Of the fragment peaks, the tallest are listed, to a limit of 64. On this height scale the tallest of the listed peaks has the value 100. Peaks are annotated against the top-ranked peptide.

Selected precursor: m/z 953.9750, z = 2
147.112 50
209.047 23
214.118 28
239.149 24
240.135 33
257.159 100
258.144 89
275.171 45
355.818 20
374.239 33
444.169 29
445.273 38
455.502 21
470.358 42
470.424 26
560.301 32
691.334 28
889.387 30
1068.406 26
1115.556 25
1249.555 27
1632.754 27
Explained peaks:
- y1 +K, 147.112
- y2 +Q, 275.171
- y3 +V, 374.239
- y4 +A, 445.273
- y5 +D, 560.301
- y6 +M, 691.334
- b2 +VN, 214.118
- b4 +DD, 444.169
- b8, 889.387
- b15, 1632.754
- y2-H2O, 257.159
- y2-NH3, 258.144
- y10-H2O, 1115.556
Peptide call: VNDDTTKDLTLMDAVQK, 99%
Molecular formula: C79H135N21O31S
Calculated mass: 1905.9354 Da
Error: +0.0 ppm
Share of listed intensity explained: 70%
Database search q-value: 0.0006
From protein: Carboxy-terminal-processing protease (ctpA, A0A0K2GG72)
Residues: 140-156
Observed mass: 1905.935 Da

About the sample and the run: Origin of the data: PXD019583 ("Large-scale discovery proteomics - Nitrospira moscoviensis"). Sample organism: Nitrospira moscoviensis. The peptides result from digestion with trypsin. What were the spectra measured on? Q Exactive.